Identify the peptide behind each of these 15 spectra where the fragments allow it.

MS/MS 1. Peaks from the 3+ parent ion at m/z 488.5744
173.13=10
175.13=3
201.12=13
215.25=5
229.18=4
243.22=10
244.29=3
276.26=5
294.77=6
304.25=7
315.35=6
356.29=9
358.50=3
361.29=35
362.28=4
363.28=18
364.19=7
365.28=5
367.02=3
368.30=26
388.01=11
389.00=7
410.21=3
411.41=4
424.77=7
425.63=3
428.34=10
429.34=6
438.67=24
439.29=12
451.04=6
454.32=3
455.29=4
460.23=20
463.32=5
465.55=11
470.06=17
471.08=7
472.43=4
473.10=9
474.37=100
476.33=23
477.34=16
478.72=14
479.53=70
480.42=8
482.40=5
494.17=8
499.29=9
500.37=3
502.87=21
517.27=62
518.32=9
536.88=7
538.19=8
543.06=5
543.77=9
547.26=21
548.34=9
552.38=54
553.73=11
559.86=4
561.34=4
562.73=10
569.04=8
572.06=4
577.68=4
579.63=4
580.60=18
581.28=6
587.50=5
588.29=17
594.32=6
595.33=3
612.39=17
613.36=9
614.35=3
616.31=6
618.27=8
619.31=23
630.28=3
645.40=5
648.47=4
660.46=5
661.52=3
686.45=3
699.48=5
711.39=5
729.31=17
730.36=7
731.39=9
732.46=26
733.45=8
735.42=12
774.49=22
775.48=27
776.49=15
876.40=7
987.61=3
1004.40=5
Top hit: VYPDLTDAERER (80%) or none of these (20%)
Identified fragments: 175.13 [y_1] | 304.25 [y_2] | 438.67 [y_7^2 or b_8^2] | 460.23 [y_3] | 502.87 [b_9^2] | 552.38 [y_9^2] | 588.29 [b_5] | 660.46 [y_5] | 775.48 [y_6] | 776.49 [y_6 iso1] | 876.40 [y_7] | 1004.40 [b_9]

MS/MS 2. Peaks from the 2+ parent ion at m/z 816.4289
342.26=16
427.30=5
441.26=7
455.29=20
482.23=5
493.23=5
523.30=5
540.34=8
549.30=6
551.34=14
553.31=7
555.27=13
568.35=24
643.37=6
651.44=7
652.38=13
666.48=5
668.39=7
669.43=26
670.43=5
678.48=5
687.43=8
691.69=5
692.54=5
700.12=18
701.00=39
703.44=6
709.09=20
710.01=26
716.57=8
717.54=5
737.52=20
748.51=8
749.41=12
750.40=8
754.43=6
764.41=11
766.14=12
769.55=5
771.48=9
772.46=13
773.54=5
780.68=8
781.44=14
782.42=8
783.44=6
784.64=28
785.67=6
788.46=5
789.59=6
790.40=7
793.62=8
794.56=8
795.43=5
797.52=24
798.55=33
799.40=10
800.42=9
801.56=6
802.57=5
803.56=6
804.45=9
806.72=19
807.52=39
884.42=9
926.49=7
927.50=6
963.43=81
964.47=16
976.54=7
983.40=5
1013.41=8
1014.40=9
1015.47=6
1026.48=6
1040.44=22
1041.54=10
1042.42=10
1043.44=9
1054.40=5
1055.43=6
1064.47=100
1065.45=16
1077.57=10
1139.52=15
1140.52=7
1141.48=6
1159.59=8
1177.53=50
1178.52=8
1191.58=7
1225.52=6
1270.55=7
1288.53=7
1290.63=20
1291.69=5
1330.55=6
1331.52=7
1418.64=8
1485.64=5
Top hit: NVQILTPYYVYMK (99%)
Modifications: none; Share of listed intensity explained: 48%; Cleavages seen: 8 of 12; Order not shown by the fragments: N1-V2, P7-Y8, Y9-V10, Y11-M12
Identified fragments: 342.26 [b_3] | 427.30 [a_4] | 441.26 [y_3] | 455.29 [b_4] | 482.23 [y_7^2] | 523.30 [y_4-17] | 551.34 [b_5-17] | 568.35 [b_5] | 651.44 [b_6-18] | 652.38 [b_6-17] | 669.43 [b_6] | 670.43 [b_6 iso1] | 701.00 [y_11-18^2] | 703.44 [y_5] | 710.01 [y_11^2] | 748.51 [b_7-18] | 749.41 [b_7-17] | 807.52 [prec-18^2] | 963.43 [y_7] | 964.47 [y_7 iso1] | 1064.47 [y_8] | 1065.45 [y_8 iso1] | 1159.59 [y_9-18] | 1177.53 [y_9] | 1178.52 [y_9 iso1] | 1191.58 [b_10] | 1290.63 [y_10] | 1291.69 [y_10 iso1] | 1418.64 [y_11] | 1485.64 [b_12]

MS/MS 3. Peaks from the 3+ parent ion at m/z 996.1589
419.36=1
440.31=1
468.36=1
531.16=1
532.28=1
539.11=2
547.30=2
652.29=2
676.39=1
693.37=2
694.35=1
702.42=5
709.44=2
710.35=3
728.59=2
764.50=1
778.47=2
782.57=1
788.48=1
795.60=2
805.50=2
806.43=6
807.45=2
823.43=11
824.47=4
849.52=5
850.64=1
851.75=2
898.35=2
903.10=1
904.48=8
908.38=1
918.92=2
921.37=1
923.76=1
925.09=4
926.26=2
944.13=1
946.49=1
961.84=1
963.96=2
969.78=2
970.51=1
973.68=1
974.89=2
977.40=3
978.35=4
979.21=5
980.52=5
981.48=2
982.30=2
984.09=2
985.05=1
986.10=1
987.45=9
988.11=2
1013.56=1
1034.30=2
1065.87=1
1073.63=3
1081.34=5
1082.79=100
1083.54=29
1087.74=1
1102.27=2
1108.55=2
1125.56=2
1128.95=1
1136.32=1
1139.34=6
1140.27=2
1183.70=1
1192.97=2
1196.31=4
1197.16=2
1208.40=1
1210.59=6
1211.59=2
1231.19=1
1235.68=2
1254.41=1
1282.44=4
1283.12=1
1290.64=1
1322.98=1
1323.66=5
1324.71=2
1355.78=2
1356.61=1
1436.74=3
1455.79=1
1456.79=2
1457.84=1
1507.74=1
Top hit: IYFGDNIPSMFMDPLITAAASAVREEK (90%)
Modifications: none; Share of listed intensity explained: 44%; Cleavages seen: 8 of 26; Order not shown by the fragments: I1-Y2, F3-D5, S9-M10, M12-D13, P14-K27
Identified fragments: 693.37 [b_6-17] | 694.35 [b_6-17 iso1] | 710.35 [b_6] | 728.59 [y_14^2] | 823.43 [b_7] | 824.47 [b_7 iso1] | 851.75 [y_16^2] | 904.48 [y_25^3] | 925.09 [y_17^2] | 1034.30 [y_19^2] | 1073.63 [y_20-18^2] | 1082.79 [y_20^2] | 1139.34 [y_21^2] | 1196.31 [y_22^2]

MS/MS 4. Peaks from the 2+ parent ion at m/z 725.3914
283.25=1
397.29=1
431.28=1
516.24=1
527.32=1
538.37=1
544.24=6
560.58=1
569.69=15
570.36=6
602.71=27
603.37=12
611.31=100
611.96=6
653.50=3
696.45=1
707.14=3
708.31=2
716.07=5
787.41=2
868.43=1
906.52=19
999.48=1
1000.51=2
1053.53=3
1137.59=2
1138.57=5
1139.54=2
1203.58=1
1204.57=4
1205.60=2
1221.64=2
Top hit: DIPAFPLSASLYR (99%)
Modifications: none; Share of listed intensity explained: 69%; Cleavages seen: 4 of 12; Species: Magallana gigas; Order not shown by the fragments: D1-I2, P3-A4, P6-S10, L11-R13
Identified fragments: 544.24 [b_5] | 602.71 [y_11-18^2 or y_11-17^2] | 611.31 [y_11^2] | 906.52 [y_8] | 999.48 [b_10] | 1053.53 [y_9] | 1203.58 [y_11-18] | 1204.57 [y_11-17] | 1205.60 [y_11-17 iso1] | 1221.64 [y_11]

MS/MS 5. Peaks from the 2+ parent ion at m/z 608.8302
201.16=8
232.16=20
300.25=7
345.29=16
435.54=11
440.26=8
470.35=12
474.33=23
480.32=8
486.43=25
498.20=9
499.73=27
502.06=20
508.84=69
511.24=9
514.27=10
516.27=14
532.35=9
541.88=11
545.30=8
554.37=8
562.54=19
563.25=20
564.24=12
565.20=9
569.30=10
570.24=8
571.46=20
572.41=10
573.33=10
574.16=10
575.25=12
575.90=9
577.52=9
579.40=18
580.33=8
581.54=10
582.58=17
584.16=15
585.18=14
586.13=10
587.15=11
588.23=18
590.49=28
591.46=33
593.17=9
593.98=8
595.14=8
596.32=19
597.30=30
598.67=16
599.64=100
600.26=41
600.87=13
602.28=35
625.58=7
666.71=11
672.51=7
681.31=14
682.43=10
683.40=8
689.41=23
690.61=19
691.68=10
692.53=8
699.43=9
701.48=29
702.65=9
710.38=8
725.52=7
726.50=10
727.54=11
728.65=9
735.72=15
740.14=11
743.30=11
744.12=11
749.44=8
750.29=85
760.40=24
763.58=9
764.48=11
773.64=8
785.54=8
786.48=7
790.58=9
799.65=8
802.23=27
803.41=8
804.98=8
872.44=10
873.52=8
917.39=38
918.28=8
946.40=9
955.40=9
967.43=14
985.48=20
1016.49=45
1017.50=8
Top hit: SIVDTVQEIGR (99%)
Modifications: none; Share of listed intensity explained: 33%; Cleavages seen: 7 of 10; Order not shown by the fragments: S1-I2, D4-T5, G10-R11
Identified fragments: 201.16 [b_2] | 232.16 [y_2] | 300.25 [b_3] | 345.29 [y_3] | 474.33 [y_4] | 498.20 [b_5-18] | 508.84 [y_9^2] | 516.27 [b_5] | 597.30 [b_6-18] | 599.64 [prec-18^2] | 602.28 [y_5] | 701.48 [y_6] | 702.65 [y_6 iso1] | 743.30 [b_7] | 872.44 [b_8] | 917.39 [y_8] | 918.28 [y_8 iso1] | 967.43 [b_9-18] | 985.48 [b_9] | 1016.49 [y_9] | 1017.50 [y_9 iso1]

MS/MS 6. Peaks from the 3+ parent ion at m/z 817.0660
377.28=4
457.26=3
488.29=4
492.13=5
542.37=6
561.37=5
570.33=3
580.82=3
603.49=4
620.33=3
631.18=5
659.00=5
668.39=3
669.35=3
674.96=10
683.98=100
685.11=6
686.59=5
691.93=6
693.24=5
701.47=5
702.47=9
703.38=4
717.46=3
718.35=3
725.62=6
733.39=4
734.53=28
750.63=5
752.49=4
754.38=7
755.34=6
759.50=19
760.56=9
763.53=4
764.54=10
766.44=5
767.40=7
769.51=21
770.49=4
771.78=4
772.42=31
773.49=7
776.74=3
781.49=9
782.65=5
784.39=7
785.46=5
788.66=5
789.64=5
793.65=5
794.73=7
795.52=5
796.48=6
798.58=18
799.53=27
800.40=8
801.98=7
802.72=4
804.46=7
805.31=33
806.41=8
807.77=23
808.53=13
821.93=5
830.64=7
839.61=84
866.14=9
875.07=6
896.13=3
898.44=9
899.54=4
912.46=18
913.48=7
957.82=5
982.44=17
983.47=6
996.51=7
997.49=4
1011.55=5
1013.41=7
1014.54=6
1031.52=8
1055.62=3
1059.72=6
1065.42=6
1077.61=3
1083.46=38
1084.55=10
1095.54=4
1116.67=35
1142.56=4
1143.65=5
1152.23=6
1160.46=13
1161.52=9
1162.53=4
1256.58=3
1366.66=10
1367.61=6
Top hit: QLSDQEAPLTPGSNVDDFFGIAK (90%)
Modifications: none; Share of listed intensity explained: 47%; Cleavages seen: 8 of 22; Species: Magallana gigas; Order not shown by the fragments: Q1-E6, P8-L9, P11-N14, D16-F19, G20-I21, A22-K23
Identified fragments: 674.96 [y_13-18^2] | 683.98 [y_13^2] | 734.53 [y_14^2] | 754.38 [b_7-18] | 769.51 [b_15^2] | 772.42 [b_7] | 773.49 [b_7 iso1] | 839.61 [y_16^2] | 866.14 [y_17-18^2] | 875.07 [y_17^2] | 912.46 [y_8] | 913.48 [y_8 iso1] | 982.44 [b_9] | 983.47 [b_9 iso1] | 1011.55 [y_9] | 1031.52 [b_19^2] | 1083.46 [b_10] | 1084.55 [b_10 iso1] | 1116.67 [b_21^2] | 1366.66 [y_13] | 1367.61 [y_13 iso1]

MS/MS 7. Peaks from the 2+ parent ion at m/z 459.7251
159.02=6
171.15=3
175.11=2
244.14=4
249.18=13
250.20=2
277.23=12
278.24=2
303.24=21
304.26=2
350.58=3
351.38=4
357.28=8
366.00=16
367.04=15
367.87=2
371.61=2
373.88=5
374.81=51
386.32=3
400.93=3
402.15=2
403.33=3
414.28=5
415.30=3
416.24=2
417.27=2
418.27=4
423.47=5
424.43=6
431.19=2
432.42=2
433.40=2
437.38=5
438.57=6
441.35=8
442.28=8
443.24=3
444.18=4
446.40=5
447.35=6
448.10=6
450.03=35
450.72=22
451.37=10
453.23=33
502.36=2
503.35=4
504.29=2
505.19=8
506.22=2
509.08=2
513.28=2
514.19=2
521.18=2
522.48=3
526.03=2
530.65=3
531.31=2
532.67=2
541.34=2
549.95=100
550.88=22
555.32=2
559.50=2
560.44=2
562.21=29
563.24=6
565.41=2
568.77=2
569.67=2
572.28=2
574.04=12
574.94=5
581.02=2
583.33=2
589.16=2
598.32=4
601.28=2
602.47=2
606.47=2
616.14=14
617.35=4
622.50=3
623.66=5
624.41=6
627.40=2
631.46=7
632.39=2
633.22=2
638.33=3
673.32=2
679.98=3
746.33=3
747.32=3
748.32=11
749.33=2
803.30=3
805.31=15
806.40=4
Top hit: IGWGSDQR (99%)
Modifications: none; Share of listed intensity explained: 30%; Cleavages seen: 6 of 7; Order not shown by the fragments: Q7-R8
Identified fragments: 159.02 [W immonium] | 171.15 [b_2] | 303.24 [y_2] | 357.28 [b_3] | 374.81 [y_6^2] | 414.28 [b_4] | 418.27 [y_3] | 450.72 [prec-18^2] | 505.19 [y_4] | 506.22 [y_4 iso1] | 562.21 [y_5] | 563.24 [y_5 iso1] | 616.14 [b_6] | 748.32 [y_6] | 749.33 [y_6 iso1] | 805.31 [y_7] | 806.40 [y_7 iso1]

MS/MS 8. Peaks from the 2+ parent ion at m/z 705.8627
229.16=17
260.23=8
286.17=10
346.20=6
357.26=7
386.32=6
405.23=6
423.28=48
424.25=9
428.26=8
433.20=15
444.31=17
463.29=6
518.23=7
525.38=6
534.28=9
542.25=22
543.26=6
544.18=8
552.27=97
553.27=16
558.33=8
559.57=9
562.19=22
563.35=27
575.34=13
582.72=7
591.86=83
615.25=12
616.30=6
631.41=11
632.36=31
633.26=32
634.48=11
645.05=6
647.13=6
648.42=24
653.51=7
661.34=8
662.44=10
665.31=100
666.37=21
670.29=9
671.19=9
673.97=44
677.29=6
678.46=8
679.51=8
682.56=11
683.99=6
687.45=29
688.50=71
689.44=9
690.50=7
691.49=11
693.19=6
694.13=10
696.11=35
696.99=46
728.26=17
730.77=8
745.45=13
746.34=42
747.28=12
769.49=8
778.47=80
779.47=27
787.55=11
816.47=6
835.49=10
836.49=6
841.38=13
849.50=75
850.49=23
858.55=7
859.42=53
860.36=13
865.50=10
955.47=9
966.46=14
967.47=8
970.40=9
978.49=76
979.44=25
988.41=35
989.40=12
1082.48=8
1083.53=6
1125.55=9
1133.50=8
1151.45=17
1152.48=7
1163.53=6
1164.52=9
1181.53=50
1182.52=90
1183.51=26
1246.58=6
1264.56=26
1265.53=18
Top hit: DLGM[+15.9949]EALLEYLK (99%)
Modifications: oxidation on M4; Share of listed intensity explained: 66%; Cleavages seen: 10 of 11; Order not shown by the fragments: D1-L2
Identified fragments: 229.16 [b_2] | 260.23 [y_2] | 286.17 [b_3] | 423.28 [y_3] | 424.25 [y_3 iso1] | 433.20 [b_4] | 534.28 [y_4-18 or a_5] | 544.18 [b_5-18] | 552.27 [y_4] | 553.27 [y_4 iso1] | 562.19 [b_5] | 563.35 [y_9^2] | 591.86 [y_10^2] | 615.25 [b_6-18] | 616.30 [b_6-18 iso1] | 633.26 [b_6] | 648.42 [y_11^2 or y_5-17] | 665.31 [y_5] | 666.37 [y_5 iso1] | 696.99 [prec-18^2] | 728.26 [b_7-18] | 746.34 [b_7] | 747.28 [b_7 iso1] | 778.47 [y_6] | 779.47 [y_6 iso1] | 841.38 [b_8-18] | 849.50 [y_7] | 850.49 [y_7 iso1] | 859.42 [b_8] | 860.36 [b_8 iso1] | 970.40 [b_9-18] | 978.49 [y_8] | 979.44 [y_8 iso1] | 988.41 [b_9] | 989.40 [b_9 iso1] | 1125.55 [y_9] | 1133.50 [b_10-18] | 1151.45 [b_10] | 1152.48 [b_10 iso1] | 1182.52 [y_10] | 1183.51 [y_10 iso1] | 1246.58 [b_11-18] | 1264.56 [b_11] | 1265.53 [b_11 iso1]

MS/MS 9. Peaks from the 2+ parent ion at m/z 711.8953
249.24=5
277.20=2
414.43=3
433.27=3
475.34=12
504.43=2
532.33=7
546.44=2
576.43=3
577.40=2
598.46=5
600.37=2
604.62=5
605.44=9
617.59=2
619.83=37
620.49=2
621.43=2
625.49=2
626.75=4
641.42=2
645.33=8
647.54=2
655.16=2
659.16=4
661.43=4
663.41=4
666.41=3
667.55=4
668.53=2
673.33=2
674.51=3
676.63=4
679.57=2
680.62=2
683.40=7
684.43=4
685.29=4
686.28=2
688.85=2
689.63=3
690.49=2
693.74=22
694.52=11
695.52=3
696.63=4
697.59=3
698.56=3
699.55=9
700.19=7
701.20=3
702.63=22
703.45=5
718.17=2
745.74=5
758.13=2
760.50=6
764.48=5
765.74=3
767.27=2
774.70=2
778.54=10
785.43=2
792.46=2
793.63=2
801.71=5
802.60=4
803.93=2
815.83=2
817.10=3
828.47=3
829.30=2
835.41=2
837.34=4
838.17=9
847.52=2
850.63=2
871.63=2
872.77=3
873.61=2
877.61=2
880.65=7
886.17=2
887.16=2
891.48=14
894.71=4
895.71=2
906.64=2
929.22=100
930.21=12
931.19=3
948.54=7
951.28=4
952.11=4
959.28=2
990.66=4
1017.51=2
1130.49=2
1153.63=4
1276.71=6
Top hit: GIVYVIDSTSLQK (99%)
Modifications: none; Share of listed intensity explained: 20%; Cleavages seen: 8 of 12; Order not shown by the fragments: G1-V3, S10-Q12
Identified fragments: 433.27 [b_4] | 475.34 [y_4] | 504.43 [a_5] | 532.33 [b_5] | 576.43 [y_5] | 645.33 [b_6] | 663.41 [y_6] | 702.63 [prec-18^2] | 778.54 [y_7] | 847.52 [b_8] | 891.48 [y_8] | 948.54 [b_9] | 990.66 [y_9] | 1017.51 [b_10-18] | 1153.63 [y_10] | 1276.71 [b_12]

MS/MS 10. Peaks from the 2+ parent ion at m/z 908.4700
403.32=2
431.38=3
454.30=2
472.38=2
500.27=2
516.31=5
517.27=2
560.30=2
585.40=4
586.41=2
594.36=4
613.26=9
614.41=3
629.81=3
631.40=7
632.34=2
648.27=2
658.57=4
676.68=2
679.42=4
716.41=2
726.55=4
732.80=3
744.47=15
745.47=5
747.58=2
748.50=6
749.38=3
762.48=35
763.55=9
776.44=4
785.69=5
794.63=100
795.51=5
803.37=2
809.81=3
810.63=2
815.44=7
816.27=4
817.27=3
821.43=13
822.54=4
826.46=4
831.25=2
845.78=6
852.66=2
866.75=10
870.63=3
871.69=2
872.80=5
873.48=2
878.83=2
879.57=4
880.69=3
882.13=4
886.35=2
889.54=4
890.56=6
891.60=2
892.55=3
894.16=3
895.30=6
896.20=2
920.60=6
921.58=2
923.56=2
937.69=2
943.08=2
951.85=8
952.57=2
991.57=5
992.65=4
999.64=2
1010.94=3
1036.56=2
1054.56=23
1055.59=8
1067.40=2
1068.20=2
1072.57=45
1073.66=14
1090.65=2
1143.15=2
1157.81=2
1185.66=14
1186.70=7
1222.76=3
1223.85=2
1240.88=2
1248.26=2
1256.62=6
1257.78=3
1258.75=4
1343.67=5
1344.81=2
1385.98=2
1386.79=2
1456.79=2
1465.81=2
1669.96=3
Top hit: DIPFSAIYFPAYANVK (99%)
Modifications: none; Share of listed intensity explained: 57%; Cleavages seen: 10 of 15; Order not shown by the fragments: D1-I2, P3-F4, Y8-F9, P10-A11, N14-V15
Identified fragments: 431.38 [y_4] | 594.36 [y_5] | 613.26 [b_6-18] | 614.41 [b_6-18 iso1] | 631.40 [b_6] | 632.34 [b_6 iso1] | 726.55 [b_7-18] | 744.47 [b_7] | 762.48 [y_7] | 763.55 [y_7 iso1] | 794.63 [y_14^2] | 889.54 [b_8-18] | 892.55 [y_8-17] | 1036.56 [b_9-18] | 1054.56 [b_9] | 1072.57 [y_9] | 1073.66 [y_9 iso1] | 1185.66 [y_10] | 1186.70 [y_10 iso1] | 1222.76 [b_11] | 1223.85 [b_11 iso1] | 1256.62 [y_11] | 1257.78 [y_11 iso1] | 1343.67 [y_12] | 1344.81 [y_12 iso1] | 1456.79 [b_13] | 1669.96 [b_15]

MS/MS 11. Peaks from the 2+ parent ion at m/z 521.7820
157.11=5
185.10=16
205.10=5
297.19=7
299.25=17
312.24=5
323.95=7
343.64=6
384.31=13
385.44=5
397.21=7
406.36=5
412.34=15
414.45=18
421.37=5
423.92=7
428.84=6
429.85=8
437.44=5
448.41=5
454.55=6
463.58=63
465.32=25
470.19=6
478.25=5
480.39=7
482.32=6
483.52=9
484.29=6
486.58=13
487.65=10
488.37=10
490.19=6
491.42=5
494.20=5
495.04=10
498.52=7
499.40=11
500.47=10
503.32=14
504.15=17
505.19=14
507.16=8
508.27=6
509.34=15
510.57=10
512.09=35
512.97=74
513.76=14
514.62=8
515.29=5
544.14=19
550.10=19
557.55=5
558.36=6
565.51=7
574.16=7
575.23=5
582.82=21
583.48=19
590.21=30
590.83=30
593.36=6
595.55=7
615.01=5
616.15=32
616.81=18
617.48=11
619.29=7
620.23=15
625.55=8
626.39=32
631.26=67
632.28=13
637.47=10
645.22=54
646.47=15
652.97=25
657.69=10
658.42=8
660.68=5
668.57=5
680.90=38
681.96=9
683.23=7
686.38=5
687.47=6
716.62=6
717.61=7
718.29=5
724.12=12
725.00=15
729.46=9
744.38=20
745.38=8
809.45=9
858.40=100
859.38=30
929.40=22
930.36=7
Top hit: IANLSFSYK (99%)
Modifications: none; Share of listed intensity explained: 34%; Cleavages seen: 6 of 8; Species: Magallana gigas; Order not shown by the fragments: S7-K9
Identified fragments: 157.11 [a_2] | 185.10 [b_2] | 299.25 [b_3] | 397.21 [y_3] | 412.34 [b_4] | 429.85 [y_7^2] | 465.32 [y_8^2] | 482.32 [b_5-17] | 499.40 [b_5] | 512.97 [prec-18^2] | 544.14 [y_4] | 631.26 [y_5] | 632.28 [y_5 iso1] | 646.47 [b_6] | 744.38 [y_6] | 745.38 [y_6 iso1] | 858.40 [y_7] | 859.38 [y_7 iso1] | 929.40 [y_8] | 930.36 [y_8 iso1]

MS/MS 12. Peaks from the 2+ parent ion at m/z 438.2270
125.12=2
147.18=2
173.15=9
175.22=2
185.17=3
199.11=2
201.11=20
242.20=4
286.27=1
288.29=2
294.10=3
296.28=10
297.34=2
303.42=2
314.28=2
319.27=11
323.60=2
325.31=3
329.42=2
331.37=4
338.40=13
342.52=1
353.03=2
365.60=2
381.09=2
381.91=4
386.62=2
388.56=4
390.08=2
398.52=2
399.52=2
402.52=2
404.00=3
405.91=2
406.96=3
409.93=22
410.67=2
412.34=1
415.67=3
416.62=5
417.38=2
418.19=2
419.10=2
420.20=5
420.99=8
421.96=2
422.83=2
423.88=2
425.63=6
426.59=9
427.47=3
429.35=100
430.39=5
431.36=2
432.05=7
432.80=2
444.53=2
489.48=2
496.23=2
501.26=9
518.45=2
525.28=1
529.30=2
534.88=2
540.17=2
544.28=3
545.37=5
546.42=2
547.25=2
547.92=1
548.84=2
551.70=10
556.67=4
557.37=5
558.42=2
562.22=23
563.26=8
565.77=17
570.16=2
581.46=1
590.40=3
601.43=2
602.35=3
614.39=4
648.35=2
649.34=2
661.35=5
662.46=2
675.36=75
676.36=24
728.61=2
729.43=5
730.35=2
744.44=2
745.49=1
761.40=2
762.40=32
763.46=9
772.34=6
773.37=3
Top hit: LSLQDGDK (98%)
Modifications: none; Share of listed intensity explained: 58%; Cleavages seen: 6 of 7; Order not shown by the fragments: Q4-D5
Identified fragments: 173.15 [a_2] | 201.11 [b_2] | 296.28 [b_3-18] | 314.28 [b_3] | 319.27 [y_3] | 338.40 [y_6^2] | 429.35 [prec-18^2] | 544.28 [y_5-18] | 557.37 [b_5] | 558.42 [b_5 iso1] | 562.22 [y_5] | 563.26 [y_5 iso1] | 614.39 [b_6] | 675.36 [y_6] | 676.36 [y_6 iso1] | 729.43 [b_7] | 730.35 [b_7 iso1] | 744.44 [y_7-18] | 745.49 [y_7-18 iso1] | 762.40 [y_7] | 763.46 [y_7 iso1]

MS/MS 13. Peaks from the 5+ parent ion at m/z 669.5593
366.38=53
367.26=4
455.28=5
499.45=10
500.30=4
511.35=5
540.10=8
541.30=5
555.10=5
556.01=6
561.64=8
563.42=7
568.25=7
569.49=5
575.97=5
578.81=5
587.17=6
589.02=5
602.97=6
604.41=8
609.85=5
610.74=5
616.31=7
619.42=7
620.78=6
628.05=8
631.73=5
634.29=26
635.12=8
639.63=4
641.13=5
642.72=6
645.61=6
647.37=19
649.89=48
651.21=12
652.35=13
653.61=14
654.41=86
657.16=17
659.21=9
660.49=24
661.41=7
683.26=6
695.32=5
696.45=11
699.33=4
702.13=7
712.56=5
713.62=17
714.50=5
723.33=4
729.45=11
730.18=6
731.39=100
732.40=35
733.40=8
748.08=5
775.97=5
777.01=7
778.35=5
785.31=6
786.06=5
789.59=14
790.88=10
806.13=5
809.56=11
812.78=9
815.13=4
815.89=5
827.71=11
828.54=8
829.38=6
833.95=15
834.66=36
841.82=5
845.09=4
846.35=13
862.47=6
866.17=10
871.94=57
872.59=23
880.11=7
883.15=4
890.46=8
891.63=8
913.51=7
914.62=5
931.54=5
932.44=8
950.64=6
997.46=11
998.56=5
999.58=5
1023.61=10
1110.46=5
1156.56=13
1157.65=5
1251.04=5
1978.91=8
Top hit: AATPPPPPTTPQPPAPVAASAQPVSGGGIPATPFAK (90%)
Modifications: none; Share of listed intensity explained: 31%; Cleavages seen: 9 of 35; Order not shown by the fragments: A1-P8, P11-Q12, P13-V17, A19-Q22, P23-I29, T32-K36
Identified fragments: 366.38 [y_7^2] | 563.42 [y_5] | 616.31 [y_6-18] | 634.29 [y_6] | 635.12 [y_6 iso1] | 649.89 [y_14^2] | 729.45 [b_8] | 731.39 [y_7] | 732.40 [y_7 iso1] | 809.56 [b_17^2] | 845.09 [b_18^2] | 931.54 [b_10] | 997.46 [y_22^2 or y_11-18] | 1023.61 [b_22^2] | 1156.56 [b_12] | 1157.65 [b_12 iso1]

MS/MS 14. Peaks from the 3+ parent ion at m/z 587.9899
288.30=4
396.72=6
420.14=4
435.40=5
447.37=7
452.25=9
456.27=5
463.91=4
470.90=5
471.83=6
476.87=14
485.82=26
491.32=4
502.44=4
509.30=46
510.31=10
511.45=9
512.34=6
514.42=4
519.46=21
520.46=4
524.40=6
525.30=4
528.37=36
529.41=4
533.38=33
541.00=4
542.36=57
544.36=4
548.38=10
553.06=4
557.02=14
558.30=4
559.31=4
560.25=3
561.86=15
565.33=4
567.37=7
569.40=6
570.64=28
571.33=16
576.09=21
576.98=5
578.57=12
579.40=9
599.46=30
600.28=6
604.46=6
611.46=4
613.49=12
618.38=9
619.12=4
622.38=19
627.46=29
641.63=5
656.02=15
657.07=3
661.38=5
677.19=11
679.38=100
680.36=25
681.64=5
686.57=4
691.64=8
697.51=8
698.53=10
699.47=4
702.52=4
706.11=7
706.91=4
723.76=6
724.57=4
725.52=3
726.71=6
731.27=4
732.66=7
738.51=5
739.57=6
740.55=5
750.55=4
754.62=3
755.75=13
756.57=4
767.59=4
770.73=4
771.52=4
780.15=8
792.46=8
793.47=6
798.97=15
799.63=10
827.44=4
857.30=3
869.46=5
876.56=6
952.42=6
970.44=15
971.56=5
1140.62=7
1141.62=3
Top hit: IGHYILGDTLGIGTFGK (99%)
Modifications: none; Share of listed intensity explained: 48%; Cleavages seen: 7 of 16; Order not shown by the fragments: I1-L6, G7-D8, T14-K17
Identified fragments: 452.25 [y_4] | 476.87 [b_9-18^2] | 485.82 [b_9^2] | 509.30 [y_5] | 510.31 [y_5 iso1] | 533.38 [y_11^2] | 542.36 [b_10^2] | 561.86 [b_11-18^2] | 570.64 [b_11^2] | 618.38 [b_12-18^2] | 622.38 [y_6] | 627.46 [b_12^2] | 656.02 [b_13^2] | 679.38 [y_7] | 680.36 [y_7 iso1] | 697.51 [b_6] | 792.46 [y_8] | 799.63 [b_16-18^2] | 869.46 [b_8] | 970.44 [b_9] | 971.56 [b_9 iso1] | 1140.62 [b_11] | 1141.62 [b_11 iso1]

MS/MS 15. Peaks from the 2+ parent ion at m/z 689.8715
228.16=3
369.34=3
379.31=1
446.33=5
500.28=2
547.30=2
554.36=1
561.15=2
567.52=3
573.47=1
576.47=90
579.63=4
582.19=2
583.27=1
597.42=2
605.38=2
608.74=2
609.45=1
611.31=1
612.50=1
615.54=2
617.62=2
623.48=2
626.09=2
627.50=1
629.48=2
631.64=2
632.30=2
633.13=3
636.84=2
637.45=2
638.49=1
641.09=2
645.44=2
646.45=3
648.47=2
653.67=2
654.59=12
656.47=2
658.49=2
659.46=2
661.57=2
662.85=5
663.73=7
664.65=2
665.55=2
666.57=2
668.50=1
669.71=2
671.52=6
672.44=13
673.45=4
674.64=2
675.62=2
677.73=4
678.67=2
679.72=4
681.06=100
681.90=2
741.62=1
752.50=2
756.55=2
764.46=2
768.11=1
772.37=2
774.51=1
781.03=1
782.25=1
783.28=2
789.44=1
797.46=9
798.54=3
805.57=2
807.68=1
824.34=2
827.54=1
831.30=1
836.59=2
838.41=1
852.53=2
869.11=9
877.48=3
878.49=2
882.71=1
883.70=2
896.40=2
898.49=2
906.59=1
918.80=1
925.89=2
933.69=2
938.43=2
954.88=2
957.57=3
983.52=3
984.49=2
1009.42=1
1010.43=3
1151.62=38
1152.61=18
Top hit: QVPASVNEFLFK (90%)
Modifications: none; Share of listed intensity explained: 56%; Cleavages seen: 5 of 11; Order not shown by the fragments: P3-A4, N7-K12
Identified fragments: 228.16 [b_2] | 576.47 [y_10^2] | 582.19 [b_6] | 626.09 [y_11^2] | 681.06 [prec-18^2] | 797.46 [y_6] | 798.54 [y_6 iso1] | 896.40 [y_7] | 983.52 [y_8] | 984.49 [y_8 iso1] | 1151.62 [y_10] | 1152.61 [y_10 iso1]

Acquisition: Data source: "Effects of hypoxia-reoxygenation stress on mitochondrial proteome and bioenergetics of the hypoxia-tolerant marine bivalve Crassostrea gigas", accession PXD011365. The sample under study is from Magallana gigas. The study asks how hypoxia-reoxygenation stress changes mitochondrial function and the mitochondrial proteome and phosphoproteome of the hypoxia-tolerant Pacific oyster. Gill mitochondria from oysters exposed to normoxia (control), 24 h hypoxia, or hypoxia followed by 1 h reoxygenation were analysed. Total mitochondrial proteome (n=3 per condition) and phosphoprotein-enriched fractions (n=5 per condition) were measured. Experimental condition: material: gill mitochondria; extract: phosphoprotein-enriched mitochondrial proteins. Digested with trypsin. Fragment masses are of low resolution, good to about 0.5 m/z.